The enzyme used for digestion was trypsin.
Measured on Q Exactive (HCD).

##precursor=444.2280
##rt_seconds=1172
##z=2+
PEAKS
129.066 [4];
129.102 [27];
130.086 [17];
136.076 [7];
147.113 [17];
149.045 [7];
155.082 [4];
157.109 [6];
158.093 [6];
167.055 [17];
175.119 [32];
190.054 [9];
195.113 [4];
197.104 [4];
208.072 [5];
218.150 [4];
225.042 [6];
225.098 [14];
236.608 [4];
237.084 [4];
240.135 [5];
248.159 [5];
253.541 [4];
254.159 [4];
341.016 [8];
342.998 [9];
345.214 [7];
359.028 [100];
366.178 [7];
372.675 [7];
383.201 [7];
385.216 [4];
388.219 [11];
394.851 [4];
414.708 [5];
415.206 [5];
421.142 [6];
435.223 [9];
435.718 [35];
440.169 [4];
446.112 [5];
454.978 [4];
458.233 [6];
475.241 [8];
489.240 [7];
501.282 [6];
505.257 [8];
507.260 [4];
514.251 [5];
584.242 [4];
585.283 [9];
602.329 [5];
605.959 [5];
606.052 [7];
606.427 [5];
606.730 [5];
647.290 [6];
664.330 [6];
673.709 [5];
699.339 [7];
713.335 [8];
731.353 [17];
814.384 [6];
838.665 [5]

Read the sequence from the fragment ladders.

With a charge of 2+, the precursor at m/z 444.2280 amounts to 886.441 Da as a neutral molecule.

Beginning at water plus a proton (19.018), read the y ions from the C-terminus:
y1 175.119: +156.101 = R
y? 505.257: +330.138 = a gap of unknown composition
y? 731.353: +226.096 = possibly E + P (order not shown)
Step from the last y ion to MH+: 156.10 = R

The b series goes from the N-terminus, and its starting value is a proton (1.007):
b2 254.159: +253.152 = possibly P + R (order not shown)
b3 383.201: +129.042 = E
b4 514.251: +131.050 = M
b5 585.283: +71.032 = A
b6 713.335: +128.052 = Q
Whole peptide (MH+, less water) minus the last b ion: 156.10 = R

Joining the ladders at b 254.159 and y 731.353: 97.06 = P

The match is the peptide RPEMAQR. Its calculated mass is 886.444 Da.

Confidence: firm
Peaks accounted for: 157.109 -> y1-H2O | 158.093 -> y1-NH3 | 175.119 -> y1 | 254.159 -> b2 | 366.178 -> y6++ | 383.201 -> b3 | 435.223 -> p-H2O++ | 435.718 -> p-NH3++ | 505.257 -> y4 | 514.251 -> b4 | 585.283 -> b5 | 713.335 -> b6 | 731.353 -> y6